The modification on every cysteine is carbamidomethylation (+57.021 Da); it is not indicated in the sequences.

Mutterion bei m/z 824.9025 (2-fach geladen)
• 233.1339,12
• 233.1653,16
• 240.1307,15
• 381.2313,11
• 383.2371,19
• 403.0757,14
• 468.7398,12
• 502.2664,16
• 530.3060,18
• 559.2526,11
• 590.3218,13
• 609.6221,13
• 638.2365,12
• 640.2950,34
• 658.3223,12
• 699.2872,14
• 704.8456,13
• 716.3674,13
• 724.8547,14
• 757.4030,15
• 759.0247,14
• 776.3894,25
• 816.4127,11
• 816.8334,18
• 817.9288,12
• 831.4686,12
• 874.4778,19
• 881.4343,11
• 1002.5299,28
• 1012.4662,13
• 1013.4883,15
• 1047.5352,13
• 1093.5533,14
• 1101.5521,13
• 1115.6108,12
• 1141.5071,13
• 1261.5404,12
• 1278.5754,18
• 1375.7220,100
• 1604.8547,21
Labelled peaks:
530.3060 → y4
881.4343 → y7
1012.4662 → y8
1141.5071 → y9
1278.5754 → y10
724.8547 → y12++
1261.5404 → y10-NH3
240.1307 → b3-H2O
Peptide matches:
  VTGIHEMMGYIQNR - probable
Formula: C70H113N21O21S2 | Calculated mass: 1647.7861 Da | Explained intensity: 16% | Bond coverage: 6 of 13 | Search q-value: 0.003 | Organism: Mus musculus | Observed mass: 1647.790 Da

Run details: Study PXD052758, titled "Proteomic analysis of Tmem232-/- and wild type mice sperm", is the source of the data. Sample organism: Mus musculus. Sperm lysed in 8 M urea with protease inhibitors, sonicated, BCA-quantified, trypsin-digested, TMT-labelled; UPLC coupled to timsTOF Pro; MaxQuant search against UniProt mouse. The proteins had been digested by trypsin. The peptides were measured on timsTOF Pro. Charge deconvolution was applied to those fragments whose charge was readable.